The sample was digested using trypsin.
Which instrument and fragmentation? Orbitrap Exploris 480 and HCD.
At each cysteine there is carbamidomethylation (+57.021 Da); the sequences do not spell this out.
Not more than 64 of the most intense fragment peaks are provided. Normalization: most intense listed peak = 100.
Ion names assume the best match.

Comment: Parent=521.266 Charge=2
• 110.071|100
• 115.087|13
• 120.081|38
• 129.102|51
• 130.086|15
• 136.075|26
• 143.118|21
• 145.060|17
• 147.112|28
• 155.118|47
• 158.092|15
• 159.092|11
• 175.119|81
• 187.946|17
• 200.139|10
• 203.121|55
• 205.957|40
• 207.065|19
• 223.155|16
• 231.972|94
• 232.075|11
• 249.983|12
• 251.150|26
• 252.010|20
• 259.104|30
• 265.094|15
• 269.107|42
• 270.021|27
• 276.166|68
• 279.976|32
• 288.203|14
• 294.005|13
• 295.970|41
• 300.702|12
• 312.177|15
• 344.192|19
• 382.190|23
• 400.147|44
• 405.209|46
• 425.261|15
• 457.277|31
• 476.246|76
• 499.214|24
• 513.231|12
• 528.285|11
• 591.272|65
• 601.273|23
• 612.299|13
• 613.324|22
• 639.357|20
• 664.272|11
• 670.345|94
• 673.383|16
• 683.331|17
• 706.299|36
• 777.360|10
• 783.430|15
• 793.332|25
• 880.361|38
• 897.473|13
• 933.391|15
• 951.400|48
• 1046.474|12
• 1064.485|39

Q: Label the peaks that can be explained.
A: 110.071 = Imm-H, 145.060 = b2, 158.092 = y1-17, 175.119 = y1, 259.104 = b4, 312.177 = y2, 382.190 = int(MLH), 425.261 = y3, 613.324 = y5, 670.345 = y6, 783.430 = y7, 897.473 = y9

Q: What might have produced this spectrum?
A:
1) SGGGLGGMLHR	0.99

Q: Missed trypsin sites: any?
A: None present.

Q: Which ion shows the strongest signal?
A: The signal at m/z 110.071 corresponds to Imm-H, namely the immonium ion of histidine.